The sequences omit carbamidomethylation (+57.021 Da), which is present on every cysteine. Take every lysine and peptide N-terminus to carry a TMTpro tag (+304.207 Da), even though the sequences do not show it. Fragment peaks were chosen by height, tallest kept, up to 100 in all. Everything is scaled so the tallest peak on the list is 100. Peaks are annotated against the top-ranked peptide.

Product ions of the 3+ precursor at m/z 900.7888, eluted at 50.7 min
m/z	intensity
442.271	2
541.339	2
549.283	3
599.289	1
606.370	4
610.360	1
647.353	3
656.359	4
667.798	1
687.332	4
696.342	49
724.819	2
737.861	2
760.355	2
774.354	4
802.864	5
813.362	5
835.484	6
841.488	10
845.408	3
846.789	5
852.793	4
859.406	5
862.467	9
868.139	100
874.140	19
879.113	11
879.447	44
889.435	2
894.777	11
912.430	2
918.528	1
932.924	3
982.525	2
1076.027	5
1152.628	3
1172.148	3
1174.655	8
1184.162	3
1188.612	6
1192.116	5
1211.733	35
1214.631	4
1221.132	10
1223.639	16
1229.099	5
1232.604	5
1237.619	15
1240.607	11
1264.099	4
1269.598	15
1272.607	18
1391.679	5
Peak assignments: 835.484 -> y4; 982.525 -> y5; 1152.628 -> y7; 1076.027 -> y15²⁺; 549.283 -> b2; 667.798 -> b8²⁺; 724.819 -> b9²⁺; 774.354 -> b10²⁺; 802.864 -> b11²⁺; 859.406 -> b12²⁺; 932.924 -> b13²⁺; 918.528 -> y5-CH4SO; 879.113 -> prec-CH4SO³⁺; 894.777 -> prec-NH3³⁺; 879.447 -> prec-CH4SO³⁺+i
Top hit: EDSARVY[+79.9663]ENVGLM[+15.9949]QQQK via the M+1 peak, probability 55%
Observed mass: 2699.345 Da (M+1 peak)

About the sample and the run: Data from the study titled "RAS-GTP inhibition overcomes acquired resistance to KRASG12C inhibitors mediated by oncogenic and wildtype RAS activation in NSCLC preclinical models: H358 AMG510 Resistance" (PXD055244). The sample under study is from Homo sapiens. The study examines how non-small cell lung cancer cells acquire resistance to the KRAS G12C inhibitor AMG510 (sotorasib). Parental and AMG510-resistant H358 cells, each untreated or treated with AMG510 in triplicate, were multiplexed with TMT. They were profiled for protein expression, global phosphorylation (IMAC) and tyrosine phosphorylation. Sample conditions: strain: NCI-H358; material: cells; mixed: parental and AMG510-resistant cells, untreated or AMG510-treated, 3 replicates each. Digestion of the proteins employed trypsin. Mass spectrometer: Q Exactive.